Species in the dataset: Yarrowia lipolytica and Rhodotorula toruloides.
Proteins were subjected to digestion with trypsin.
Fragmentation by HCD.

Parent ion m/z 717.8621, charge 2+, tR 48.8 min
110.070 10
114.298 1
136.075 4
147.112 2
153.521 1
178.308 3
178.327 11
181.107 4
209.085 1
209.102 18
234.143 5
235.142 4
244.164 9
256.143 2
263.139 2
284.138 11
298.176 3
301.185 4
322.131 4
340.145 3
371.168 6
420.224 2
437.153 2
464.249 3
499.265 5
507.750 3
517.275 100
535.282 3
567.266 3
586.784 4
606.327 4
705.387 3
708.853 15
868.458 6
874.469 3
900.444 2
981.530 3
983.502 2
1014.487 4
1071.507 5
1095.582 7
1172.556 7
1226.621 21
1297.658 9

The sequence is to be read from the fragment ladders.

From precursor m/z 717.8621 and charge 2+, the neutral mass comes to 1433.710 Da.

In the y series, reading runs from the C-terminus and begins at water plus a proton (19.018):
y1 147.112: +128.094 = K
y2 244.164: +97.052 = P
y3 301.185: +57.021 = G
y4 464.249: +163.064 = Y
y5 535.282: +71.033 = A
y6 606.327: +71.045 = A
y7 705.387: +99.060 = V
y8 868.458: +163.071 = Y
y9 981.530: +113.072 = L/I
y10 1095.582: +114.052 = N
y11 1226.621: +131.039 = M
y12 1297.658: +71.037 = A
Intact peptide (MH+) less the final y ion: 137.06 = H

Series: b; read from: N-terminus; start: a proton (1.007):
b2 209.102: +208.095 = perhaps A + H (order unknown)
b3 340.145: +131.043 = M
b5 567.266: +227.121 = perhaps A + R, or L/I + N, or Q + V (order unknown)
b(n) 900.444: +333.178 = an open gap

Assigned peptide HAMNLYVAAYGPK, theoretical mass 1433.713 Da. The steps do not tell L from I, so the letters chosen there are not shown by the ladders.

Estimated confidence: confident, 99%
Assigned peaks: imm(H) = 110.070, imm(Y) = 136.075, y1 = 147.112, a2 = 181.107, b2 = 209.102, internal YV-CO = 235.142, y2 = 244.164, internal YV = 263.139, y3 = 301.185, b3-H2O = 322.131, b3 = 340.145, b4-NH3 = 437.153, y4 = 464.249, y5 = 535.282, b5 = 567.266, y6 = 606.327, y7 = 705.387, prec-H2O²⁺ = 708.853, y8 = 868.458, b8 = 900.444, y9 = 981.530, y10 = 1095.582, y11 = 1226.621, y12 = 1297.658